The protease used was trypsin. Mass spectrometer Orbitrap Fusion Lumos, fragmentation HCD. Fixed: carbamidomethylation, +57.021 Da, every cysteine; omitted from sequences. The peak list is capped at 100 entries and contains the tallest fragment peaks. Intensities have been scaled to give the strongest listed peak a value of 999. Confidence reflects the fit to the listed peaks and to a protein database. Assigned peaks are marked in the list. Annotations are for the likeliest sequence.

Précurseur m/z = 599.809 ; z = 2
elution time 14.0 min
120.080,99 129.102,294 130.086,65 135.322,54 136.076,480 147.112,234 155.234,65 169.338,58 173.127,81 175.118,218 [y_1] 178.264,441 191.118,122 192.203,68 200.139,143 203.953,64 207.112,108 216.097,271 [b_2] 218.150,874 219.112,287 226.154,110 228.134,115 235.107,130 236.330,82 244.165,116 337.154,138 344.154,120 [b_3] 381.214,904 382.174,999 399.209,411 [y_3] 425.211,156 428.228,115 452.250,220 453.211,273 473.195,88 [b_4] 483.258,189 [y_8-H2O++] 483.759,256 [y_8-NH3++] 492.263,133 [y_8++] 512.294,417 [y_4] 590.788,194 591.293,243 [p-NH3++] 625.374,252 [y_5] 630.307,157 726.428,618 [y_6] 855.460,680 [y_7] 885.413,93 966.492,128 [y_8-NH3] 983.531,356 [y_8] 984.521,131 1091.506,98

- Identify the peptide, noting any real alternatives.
  TNQETIISHR (almost certain, 99%)

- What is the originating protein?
  Low-density lipoprotein receptor-related protein 2 (Lrp2, A2ARV4), residues 3261 to 3270.

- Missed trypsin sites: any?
  Zero missed sites.

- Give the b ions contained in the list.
  b2, b3 and b4.

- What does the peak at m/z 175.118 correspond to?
  m/z 175.118: y_1, the last residue (R), charge 1+.